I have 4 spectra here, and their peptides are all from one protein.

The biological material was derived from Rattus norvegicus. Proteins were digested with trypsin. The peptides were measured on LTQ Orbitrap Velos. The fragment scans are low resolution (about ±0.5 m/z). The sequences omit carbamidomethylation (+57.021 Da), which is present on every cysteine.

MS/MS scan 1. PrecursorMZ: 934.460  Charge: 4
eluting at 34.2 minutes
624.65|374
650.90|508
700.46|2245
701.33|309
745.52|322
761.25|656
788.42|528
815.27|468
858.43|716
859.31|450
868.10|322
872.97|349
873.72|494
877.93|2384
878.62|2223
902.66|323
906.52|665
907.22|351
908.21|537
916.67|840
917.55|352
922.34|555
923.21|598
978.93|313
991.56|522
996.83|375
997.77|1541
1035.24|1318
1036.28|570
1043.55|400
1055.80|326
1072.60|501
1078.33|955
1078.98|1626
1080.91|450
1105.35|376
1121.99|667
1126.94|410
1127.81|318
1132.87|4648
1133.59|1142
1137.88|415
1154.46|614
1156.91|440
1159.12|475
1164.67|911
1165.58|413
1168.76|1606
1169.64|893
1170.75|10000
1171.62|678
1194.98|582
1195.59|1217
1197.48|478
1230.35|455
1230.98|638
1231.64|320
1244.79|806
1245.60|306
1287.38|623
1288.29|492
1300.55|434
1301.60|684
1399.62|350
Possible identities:
1. IILYENPNFTGKKMEIVDDDVPSFHAHGYQEK (confidence 0.99)
Peak annotations:
m/z 761.25: y6
m/z 1300.55: y11
m/z 1399.62: y12
m/z 700.46: y12^2
m/z 978.93: y17^2
m/z 1043.55: y18^2
m/z 877.93: y23^3
m/z 1078.33: y28^3
m/z 1132.87: y29^3
m/z 1168.76: b20^2
m/z 1035.24: y27^3 or y18-17^2

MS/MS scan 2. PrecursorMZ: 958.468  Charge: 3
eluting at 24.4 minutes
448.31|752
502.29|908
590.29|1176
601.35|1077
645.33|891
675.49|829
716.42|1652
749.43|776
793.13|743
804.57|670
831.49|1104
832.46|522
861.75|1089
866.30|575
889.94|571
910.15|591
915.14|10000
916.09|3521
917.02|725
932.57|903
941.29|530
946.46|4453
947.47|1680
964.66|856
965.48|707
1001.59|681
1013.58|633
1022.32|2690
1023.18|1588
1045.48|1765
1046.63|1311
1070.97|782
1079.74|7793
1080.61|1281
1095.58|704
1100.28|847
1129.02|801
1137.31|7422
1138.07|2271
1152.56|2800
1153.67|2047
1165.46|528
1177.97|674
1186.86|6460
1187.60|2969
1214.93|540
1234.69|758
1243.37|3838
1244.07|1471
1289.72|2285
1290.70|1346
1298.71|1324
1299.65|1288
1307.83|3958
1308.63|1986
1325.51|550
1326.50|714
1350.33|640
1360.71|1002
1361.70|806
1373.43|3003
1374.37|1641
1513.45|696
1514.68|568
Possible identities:
1. KMEIVDDDVPSFHAHGYQEKVSSVR (confidence 0.99)
Peak annotations:
m/z 448.31: y4
m/z 675.49: y6
m/z 804.57: y7
m/z 932.57: y8
m/z 1095.58: y9
m/z 1152.56: y10
m/z 1289.72: y11
m/z 645.33: y11^2
m/z 1360.71: y12
m/z 749.43: y13^2
m/z 915.14: y16^2
m/z 964.66: y17^2
m/z 1022.32: y18^2
m/z 1079.74: y19^2
m/z 1137.31: y20^2
m/z 1186.86: y21^2
m/z 1243.37: y22^2
m/z 1307.83: y23^2
m/z 1373.43: y24^2
m/z 502.29: b4
m/z 601.35: b5
m/z 716.42: b6
m/z 831.49: b7
m/z 946.46: b8
m/z 1045.48: b9
m/z 793.13: b14^2
m/z 889.94: b16^2
m/z 1100.28: b19^2
m/z 1350.33: b24^2
m/z 1298.71: y23-18^2
m/z 861.75: b15^2 or b23-18^3
m/z 832.46: b7 13C
m/z 947.47: b8 13C
m/z 1046.63: b9 13C
m/z 1153.67: y10 13C
m/z 1290.70: y11 13C
m/z 1361.70: y12 13C

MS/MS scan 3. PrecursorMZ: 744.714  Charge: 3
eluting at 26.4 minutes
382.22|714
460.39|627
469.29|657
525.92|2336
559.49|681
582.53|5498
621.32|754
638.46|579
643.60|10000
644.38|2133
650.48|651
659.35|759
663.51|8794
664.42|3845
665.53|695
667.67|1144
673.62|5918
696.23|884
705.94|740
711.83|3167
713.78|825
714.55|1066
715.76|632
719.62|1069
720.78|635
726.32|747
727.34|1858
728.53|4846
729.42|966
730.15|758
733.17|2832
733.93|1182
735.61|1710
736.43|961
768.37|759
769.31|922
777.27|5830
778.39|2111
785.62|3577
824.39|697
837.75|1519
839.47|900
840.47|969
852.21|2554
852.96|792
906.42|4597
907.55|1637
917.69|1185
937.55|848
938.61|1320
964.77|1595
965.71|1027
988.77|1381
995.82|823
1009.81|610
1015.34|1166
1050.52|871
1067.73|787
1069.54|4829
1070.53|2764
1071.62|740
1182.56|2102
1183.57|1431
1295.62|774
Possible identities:
1. VDSQEHKIILYENPNFTGK (confidence 0.99)
Peak annotations:
m/z 663.51: y6
m/z 777.27: y7
m/z 906.42: y8
m/z 1069.54: y9
m/z 1182.56: y10
m/z 1295.62: y11
m/z 769.31: y13^2
m/z 837.75: y14^2
m/z 1009.81: y17^2
m/z 673.62: y17^3
m/z 711.83: y18^3
m/z 824.39: b7
m/z 937.55: b8
m/z 469.29: b8^2
m/z 1050.52: b9
m/z 525.92: b9^2
m/z 582.53: b10^2
m/z 728.53: b12^2
m/z 785.62: b13^2
m/z 964.77: b16^2
m/z 643.60: b16^3
m/z 1015.34: b17^2
m/z 719.62: b12-18^2
m/z 664.42: y6 13C
m/z 778.39: y7 13C
m/z 907.55: y8 13C
m/z 1070.53: y9 13C
m/z 1183.57: y10 13C

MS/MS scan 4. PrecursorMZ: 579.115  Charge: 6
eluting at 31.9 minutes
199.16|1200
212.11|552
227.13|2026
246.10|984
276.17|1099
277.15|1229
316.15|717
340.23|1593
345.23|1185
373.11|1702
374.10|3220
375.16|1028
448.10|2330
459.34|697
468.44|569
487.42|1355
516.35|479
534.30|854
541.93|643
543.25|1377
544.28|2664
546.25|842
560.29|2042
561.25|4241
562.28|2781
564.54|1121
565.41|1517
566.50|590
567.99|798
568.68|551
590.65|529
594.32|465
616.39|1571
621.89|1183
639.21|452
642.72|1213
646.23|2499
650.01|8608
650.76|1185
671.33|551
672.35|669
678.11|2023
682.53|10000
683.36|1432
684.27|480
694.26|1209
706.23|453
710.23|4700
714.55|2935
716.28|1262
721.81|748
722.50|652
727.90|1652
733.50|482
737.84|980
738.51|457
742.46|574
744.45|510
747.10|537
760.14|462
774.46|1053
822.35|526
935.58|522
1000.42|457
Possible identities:
1. IIIFEQENFQGHSHELSGPCPNLKETGMEK (confidence 0.99)
Peak annotations:
m/z 276.17: y2
m/z 694.26: y6
m/z 822.35: y7
m/z 935.58: y8
m/z 468.44: y8^2
m/z 774.46: y14^2
m/z 227.13: b2
m/z 340.23: b3
m/z 487.42: b4
m/z 616.39: b5
m/z 744.45: b6
m/z 199.16: a2

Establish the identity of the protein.
Beta-crystallin B2 (Crybb2, P62697).

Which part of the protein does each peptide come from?
IIIFEQENFQGHSHELSGPCPNLKETGMEK (19-48), VDSQEHKIILYENPNFTGK (102-120), IILYENPNFTGKKMEIVDDDVPSFHAHGYQEK (109-140), KMEIVDDDVPSFHAHGYQEKVSSVR (121-145).

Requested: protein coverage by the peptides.
36% coverage, from 74 of 205 residues.